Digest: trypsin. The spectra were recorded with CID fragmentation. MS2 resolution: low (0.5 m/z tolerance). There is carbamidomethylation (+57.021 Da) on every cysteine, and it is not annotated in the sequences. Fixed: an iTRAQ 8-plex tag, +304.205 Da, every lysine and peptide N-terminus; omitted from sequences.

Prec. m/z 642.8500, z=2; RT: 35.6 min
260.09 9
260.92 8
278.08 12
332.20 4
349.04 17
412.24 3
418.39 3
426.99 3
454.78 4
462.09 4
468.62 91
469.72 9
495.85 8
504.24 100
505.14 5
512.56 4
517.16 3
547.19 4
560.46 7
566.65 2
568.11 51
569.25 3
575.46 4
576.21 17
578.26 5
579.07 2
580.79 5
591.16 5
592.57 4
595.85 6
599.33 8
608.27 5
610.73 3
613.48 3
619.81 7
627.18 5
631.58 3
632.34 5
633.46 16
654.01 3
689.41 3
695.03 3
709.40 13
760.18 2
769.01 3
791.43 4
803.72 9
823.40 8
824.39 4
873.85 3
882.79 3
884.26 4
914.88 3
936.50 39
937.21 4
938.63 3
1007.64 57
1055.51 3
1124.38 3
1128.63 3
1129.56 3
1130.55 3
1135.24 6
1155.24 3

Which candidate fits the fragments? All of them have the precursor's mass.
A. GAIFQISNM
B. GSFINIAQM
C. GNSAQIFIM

The answer is B. Matching the b and y ions to the spectrum gives 2 for A, 11 for B and 1 for C.

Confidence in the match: 0.99
Ion assignments: y2 = 278.08 | y3 = 349.04 | y4 = 462.09 | y5 = 576.21 | y6 = 689.41 | b4 = 709.40 | b5 = 823.40 | b6 = 936.50 | b7 = 1007.64 | y2-H2O = 260.09 | b3-H2O = 578.26 | a3 = 568.11 | parent-H2O(2+) = 633.46 | b3-H2O+i = 579.07 | b5+i = 824.39